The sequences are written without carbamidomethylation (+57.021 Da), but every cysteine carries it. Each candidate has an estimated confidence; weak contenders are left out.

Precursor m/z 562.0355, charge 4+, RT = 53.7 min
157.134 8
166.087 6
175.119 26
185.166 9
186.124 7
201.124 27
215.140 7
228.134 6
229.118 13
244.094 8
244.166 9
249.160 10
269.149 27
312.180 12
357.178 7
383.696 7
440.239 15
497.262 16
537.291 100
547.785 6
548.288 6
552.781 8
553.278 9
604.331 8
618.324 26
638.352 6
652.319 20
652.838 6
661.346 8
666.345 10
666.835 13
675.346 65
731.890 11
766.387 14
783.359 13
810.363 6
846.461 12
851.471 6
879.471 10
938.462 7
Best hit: ELRETHLNELNIMDPQHR (99%)
Molecular formula: C94H153N31O31S; Calculated monoisotopic mass: 2244.1069 Da; Precursor error: +2.6 ppm; Intensity explained: 74%; Backbone bonds with an ion: 11 of 17; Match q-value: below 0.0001; From protein: SAM and SH3 domain-containing protein 3 (SASH3, O75995); Location: 286-303; Stretches of unproven order: E1-H6, E9-L10
Assigned peaks:
m/z 175.119: y1+
m/z 215.140: a2+
m/z 228.134: int LN
m/z 244.094: int NE
m/z 269.149: y4++
m/z 312.180: y2+
m/z 357.178: int LNE
m/z 383.696: b6++
m/z 440.239: y3+
m/z 497.262: b8++
m/z 537.291: y4+
m/z 552.781: b9-H2O++
m/z 553.278: b9-H2O++ isotope
m/z 618.324: b10++
m/z 652.319: y5+
m/z 666.345: b11-H2O++
m/z 666.835: b11-NH3++
m/z 675.346: b11++
m/z 731.890: b12++
m/z 766.387: b6+
m/z 783.359: y6+
m/z 851.471: a7+
m/z 879.471: b7+

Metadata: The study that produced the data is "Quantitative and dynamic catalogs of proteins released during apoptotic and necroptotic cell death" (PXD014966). The sample analysed here came from Homo sapiens. Sample conditions: time: 1 h; method: label-free. Proteins were digested with trypsin. The fragments were produced by HCD.